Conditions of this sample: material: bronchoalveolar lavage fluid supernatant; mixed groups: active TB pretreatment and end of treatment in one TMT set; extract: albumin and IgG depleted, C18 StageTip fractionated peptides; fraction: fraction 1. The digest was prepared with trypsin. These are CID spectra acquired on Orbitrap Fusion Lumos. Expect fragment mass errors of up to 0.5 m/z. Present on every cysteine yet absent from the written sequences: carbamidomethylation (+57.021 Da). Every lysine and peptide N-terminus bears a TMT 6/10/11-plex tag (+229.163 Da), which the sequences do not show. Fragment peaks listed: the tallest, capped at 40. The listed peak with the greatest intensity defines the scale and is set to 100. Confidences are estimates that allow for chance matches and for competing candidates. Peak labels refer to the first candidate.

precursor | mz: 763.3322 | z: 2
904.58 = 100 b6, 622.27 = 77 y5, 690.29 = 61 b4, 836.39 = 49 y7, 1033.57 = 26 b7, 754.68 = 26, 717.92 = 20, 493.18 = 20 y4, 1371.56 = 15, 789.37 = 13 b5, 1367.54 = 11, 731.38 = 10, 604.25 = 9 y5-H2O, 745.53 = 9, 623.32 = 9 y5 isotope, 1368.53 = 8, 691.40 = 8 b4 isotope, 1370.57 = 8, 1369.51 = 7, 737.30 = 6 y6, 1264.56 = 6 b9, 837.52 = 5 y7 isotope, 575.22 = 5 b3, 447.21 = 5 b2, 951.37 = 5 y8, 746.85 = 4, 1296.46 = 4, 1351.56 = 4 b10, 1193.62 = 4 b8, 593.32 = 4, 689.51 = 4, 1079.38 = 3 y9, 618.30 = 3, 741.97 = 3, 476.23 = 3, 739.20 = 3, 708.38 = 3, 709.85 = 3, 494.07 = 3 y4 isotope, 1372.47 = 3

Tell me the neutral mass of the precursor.
Taking the proton mass 1.00728 off the m/z and then multiplying by 2 gives 1524.650 Da.

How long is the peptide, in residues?
It has 11 residues.

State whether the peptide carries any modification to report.
No modification to report.

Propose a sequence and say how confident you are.
GCQDVDECASR, probability 99%